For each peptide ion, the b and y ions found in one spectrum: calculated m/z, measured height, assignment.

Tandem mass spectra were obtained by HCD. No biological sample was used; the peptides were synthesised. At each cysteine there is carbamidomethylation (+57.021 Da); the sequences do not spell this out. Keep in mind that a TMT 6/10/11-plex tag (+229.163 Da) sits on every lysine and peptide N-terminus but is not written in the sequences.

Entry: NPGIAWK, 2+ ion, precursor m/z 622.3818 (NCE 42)
{344.213, 100} = b1
{376.276, 47} = y1
{441.266, 5} = b2
{450.779, 1} = y6++
{498.287, 27} = b3
{562.355, 38} = y2
{611.371, 19} = b4
{633.392, 38} = y3
{682.409, 15} = b5
{746.476, 8} = y4
{803.498, 8} = y5
{868.488, 2} = b6
{900.550, 37} = y6

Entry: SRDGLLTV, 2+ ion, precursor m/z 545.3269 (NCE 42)
{118.086, 18} = y1
{219.134, 65} = y2
{323.180, 100} = b4++
{379.722, 81} = b5++
{436.264, 51} = b6++
{473.303, 11} = b2
{486.787, 12} = b7++
{588.330, 31} = b3
{645.352, 39} = b4
{758.436, 68} = b5
{871.520, 15} = b6

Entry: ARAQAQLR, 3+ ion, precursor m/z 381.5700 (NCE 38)
{175.119, 100} = y1
{229.158, 20} = b2++
{288.203, 22} = y2
{301.207, 22} = b1
{328.706, 15} = b4++
{364.224, 31} = b5++
{416.262, 24} = y3
{428.254, 72} = b6++
{487.299, 58} = y4
{528.346, 15} = b3
{615.357, 22} = y5
{686.394, 28} = y6
{727.441, 7} = b5
{855.500, 9} = b6

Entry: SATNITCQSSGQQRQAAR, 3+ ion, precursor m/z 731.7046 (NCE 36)
{175.119, 82} = y1
{246.156, 11} = y2
{317.202, 30} = b1
{388.239, 15} = b2
{445.252, 28} = y4
{457.749, 10} = y8++
{489.287, 13} = b3
{501.265, 11} = y9++
{544.781, 8} = y10++
{603.330, 100} = b4
{688.826, 13} = y12++
{716.414, 64} = b5
{739.350, 16} = y13++
{817.462, 43} = b6
{852.913, 15} = y15++
{874.931, 11} = b14++
{903.437, 25} = y16++
{938.960, 43} = b15++
{974.479, 30} = b16++
{977.492, 20} = b7
{1009.997, 74} = b17++
{1105.551, 10} = b8

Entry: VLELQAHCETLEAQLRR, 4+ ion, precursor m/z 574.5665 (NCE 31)
{175.119, 19} = y1
{215.138, 1} = y5+++
{286.685, 2} = y4++
{322.204, 44} = y5++
{329.239, 7} = b1
{331.220, 1} = y2
{386.725, 1} = y6++
{442.323, 10} = b2
{443.267, 2} = y7++
{444.304, 3} = y3
{471.574, 48} = y11+++
{493.791, 11} = y8++
{495.253, 21} = y12+++
{510.806, 14} = b7++
{537.939, 4} = y13+++
{558.312, 45} = y9++
{571.365, 70} = b3
{590.821, 7} = b8++
{618.648, 2} = y15+++
{638.327, 100} = y10++
{643.400, 4} = y5
{655.342, 9} = b9++
{656.342, 10} = y16+++
{684.449, 38} = b4
{705.866, 14} = b10++
{706.857, 77} = y11++
{707.716, 13} = b16+++
{742.375, 59} = y12++
{762.408, 7} = b11++
{772.442, 2} = y6
{806.405, 17} = y13++
{812.508, 30} = b5
{826.929, 18} = b12++
{862.448, 3} = b13++
{862.947, 7} = y14++
{883.545, 36} = b6
{927.468, 3} = y15++
{984.010, 7} = y16++
{1020.604, 1} = b7

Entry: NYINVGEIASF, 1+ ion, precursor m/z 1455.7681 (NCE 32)
{253.118, 1} = y2
{344.213, 39} = b1
{507.276, 69} = b2
{620.361, 54} = b3
{734.403, 100} = b4
{833.472, 40} = b5
{890.493, 17} = b6
{1019.536, 54} = b7
{1132.620, 16} = b8
{1203.657, 7} = b9
{1290.689, 2} = b10

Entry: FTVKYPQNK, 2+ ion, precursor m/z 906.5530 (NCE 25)
{376.276, 22} = y1
{377.239, 27} = b1
{478.286, 15} = b2
{490.319, 13} = y2
{577.355, 27} = b3
{618.377, 18} = y3
{667.913, 13} = y7++
{715.430, 100} = y4
{718.437, 38} = y8++
{718.919, 25} = b8++
{878.493, 60} = y5
{934.613, 57} = b4
{1097.676, 79} = b5
{1235.751, 32} = y6
{1322.787, 12} = b7
{1334.820, 10} = y7
{1435.867, 21} = y8
{1436.830, 21} = b8

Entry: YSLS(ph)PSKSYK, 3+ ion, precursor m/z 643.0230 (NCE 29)
{376.276, 4} = y1
{393.234, 5} = b1
{480.266, 3} = b2
{492.318, 5} = y4++
{535.834, 2} = y5++
{539.339, 2} = y2
{584.361, 100} = y6++
{593.350, 7} = b3
{626.371, 5} = y3
{651.349, 2} = b7++
{760.348, 1} = b4
{767.918, 2} = y9++

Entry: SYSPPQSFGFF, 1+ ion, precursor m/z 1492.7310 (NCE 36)
{313.155, 19} = y2
{317.202, 58} = b1
{480.266, 66} = b2
{567.298, 100} = b3
{664.350, 9} = b4
{829.388, 8} = y7
{889.462, 15} = b6
{926.441, 45} = y8
{976.494, 9} = b7
{1180.584, 5} = b9

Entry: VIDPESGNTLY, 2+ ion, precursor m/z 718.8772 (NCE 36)
{182.081, 7} = y1
{295.165, 4} = y2
{329.239, 11} = b1
{442.323, 12} = b2
{557.350, 100} = b3
{654.402, 10} = b4
{783.445, 44} = b5
{870.477, 18} = b6
{927.498, 21} = b7
{1041.541, 15} = b8
{1142.589, 5} = b9

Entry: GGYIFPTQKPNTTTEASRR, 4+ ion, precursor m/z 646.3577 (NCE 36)
{175.119, 39} = y1
{245.148, 10} = y4++
{287.192, 2} = b1
{309.670, 2} = y5++
{344.213, 6} = b2
{360.193, 3} = y6++
{418.252, 3} = y3
{489.289, 5} = y4
{497.281, 2} = y11+++
{507.276, 69} = b3
{566.789, 12} = y10++
{573.650, 2} = y13+++
{606.001, 27} = y14+++
{618.332, 5} = y5
{620.361, 100} = b4
{655.023, 6} = y15+++
{719.379, 7} = y6
{725.927, 15} = b9++
{745.418, 9} = y11++
{767.429, 50} = b5
{803.437, 12} = b18+++
{809.447, 56} = y12++
{820.427, 7} = y7
{831.474, 9} = b11++
{859.971, 8} = y13++
{908.497, 32} = y14++
{982.032, 5} = y15++
{983.046, 6} = b14++
{1126.602, 4} = b17++
{1132.571, 9} = y10

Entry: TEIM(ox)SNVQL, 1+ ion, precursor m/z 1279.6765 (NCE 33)
{260.160, 4} = y2
{331.218, 23} = b1
{460.260, 100} = b2
{573.345, 95} = b3
{720.380, 29} = b4
{807.412, 14} = b5
{921.455, 47} = b6
{1020.523, 29} = b7
{1148.582, 17} = b8

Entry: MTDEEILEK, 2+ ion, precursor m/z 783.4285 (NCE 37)
{361.211, 44} = b1
{376.276, 73} = y1
{462.258, 18} = b2
{505.318, 44} = y2
{577.285, 82} = b3
{618.402, 49} = y3
{706.328, 32} = b4
{731.486, 27} = y4
{835.370, 100} = b5
{860.529, 15} = y5
{948.455, 56} = b6
{989.572, 27} = y6
{1061.539, 31} = b7
{1104.599, 11} = y7
{1190.581, 22} = b8
{1205.646, 21} = y8